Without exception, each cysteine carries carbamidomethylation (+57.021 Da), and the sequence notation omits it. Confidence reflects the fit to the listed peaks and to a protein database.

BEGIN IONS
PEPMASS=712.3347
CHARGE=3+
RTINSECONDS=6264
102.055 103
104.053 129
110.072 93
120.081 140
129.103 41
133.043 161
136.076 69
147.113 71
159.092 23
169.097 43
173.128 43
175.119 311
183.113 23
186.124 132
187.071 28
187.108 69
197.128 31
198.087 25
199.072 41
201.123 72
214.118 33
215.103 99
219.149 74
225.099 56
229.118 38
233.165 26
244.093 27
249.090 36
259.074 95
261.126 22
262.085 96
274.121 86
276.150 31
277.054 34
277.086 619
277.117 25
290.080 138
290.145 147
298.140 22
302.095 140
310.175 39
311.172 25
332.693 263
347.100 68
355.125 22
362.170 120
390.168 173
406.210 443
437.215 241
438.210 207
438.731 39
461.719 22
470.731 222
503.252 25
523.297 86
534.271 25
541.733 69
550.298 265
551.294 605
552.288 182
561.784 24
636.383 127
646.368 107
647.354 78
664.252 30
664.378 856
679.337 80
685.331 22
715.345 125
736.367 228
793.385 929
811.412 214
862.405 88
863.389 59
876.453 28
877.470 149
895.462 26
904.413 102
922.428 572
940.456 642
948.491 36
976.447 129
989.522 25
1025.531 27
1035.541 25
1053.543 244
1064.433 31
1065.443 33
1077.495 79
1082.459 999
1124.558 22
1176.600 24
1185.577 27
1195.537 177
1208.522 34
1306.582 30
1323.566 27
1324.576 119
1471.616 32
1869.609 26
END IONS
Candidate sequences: {"HSVNLIM(+15.99)ELCEGGELFDR": "99%"}
PTMs: oxidation on M7
Formula: C90H143N25O31S2
Theoretical neutral mass: 2133.9823 Da
Bond coverage: 15 of 17
Residues whose order the peaks leave open: H1-S2, V3-N4
Matched peaks: imm. E (102.055), imm. M (104.053), imm. H (110.072), imm. F (120.081), imm. C(cam) (133.043), internal-SV-18 (169.097), y1 (175.119), internal-VN-28 (186.124), internal-EG (187.071), internal-SV (187.108), internal-VN (214.118), b2 (225.099), internal-EGG (244.093), internal-M(+15.99)E-28 (249.090), internal-M(+15.99)E-18 (259.074), internal-IM(+15.99) (261.126), internal-CE-28 (262.085), internal-LC (274.121), b5^2 (276.150), internal-M(+15.99)E (277.086), internal-CE (290.080), y2 (290.145), b6^2 (332.693), internal-CEG (347.100), internal-IM(+15.99)E (390.168), b7^2 (406.210), y3 (437.215), b4 (438.210), y8^2 (461.719), b8^2 (470.731), internal-LIM(+15.99)E (503.252), a5 (523.297), b5-17 (534.271), y9^2 (541.733), y4 (550.298), b5 (551.294), a6 (636.383), b6-18 (646.368), b6-17 (647.354), b6 (664.378), y5 (679.337), y6 (736.367), y7 (793.385), b7 (811.412), b8-64 (876.453), y8-18 (904.413), y8 (922.428), b8 (940.456), b9 (1053.543), y9 (1082.459), y10 (1195.537), y11-18 (1306.582), y11 (1324.576), y12 (1471.616)

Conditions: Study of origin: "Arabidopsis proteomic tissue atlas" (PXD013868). Sample source (organism): Arabidopsis thaliana. enzyme=trypsin. Tandem mass spectra were obtained on Q Exactive HF by means of HCD fragmentation.